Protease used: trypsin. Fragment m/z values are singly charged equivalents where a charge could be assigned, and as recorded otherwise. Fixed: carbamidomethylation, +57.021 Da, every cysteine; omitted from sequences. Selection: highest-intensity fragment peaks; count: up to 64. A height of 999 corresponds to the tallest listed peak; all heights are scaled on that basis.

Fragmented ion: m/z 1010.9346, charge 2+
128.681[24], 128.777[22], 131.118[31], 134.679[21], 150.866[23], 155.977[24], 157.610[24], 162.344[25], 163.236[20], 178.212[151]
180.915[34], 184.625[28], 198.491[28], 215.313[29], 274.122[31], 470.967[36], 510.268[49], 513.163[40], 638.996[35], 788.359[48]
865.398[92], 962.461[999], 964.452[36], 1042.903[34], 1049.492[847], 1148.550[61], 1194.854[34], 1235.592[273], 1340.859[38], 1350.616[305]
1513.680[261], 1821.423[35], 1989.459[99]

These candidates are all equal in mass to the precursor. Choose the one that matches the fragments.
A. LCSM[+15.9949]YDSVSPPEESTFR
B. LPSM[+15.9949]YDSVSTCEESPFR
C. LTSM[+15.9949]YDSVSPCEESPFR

Choice A (LCSM[+15.9949]YDSVSPPEESTFR). Matched b and y ions: 9 for A, 0 for B and 0 for C.

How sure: confident
Fragment assignments: 962.461 (y8) | 1049.492 (y9) | 1350.616 (y12) | 1235.592 (y11) | 1513.680 (y13) | 865.398 (y7) | 1148.550 (y10) | 510.268 (y4) | 513.163 (SM[+15.9949]YD internal) | 274.122 (b2)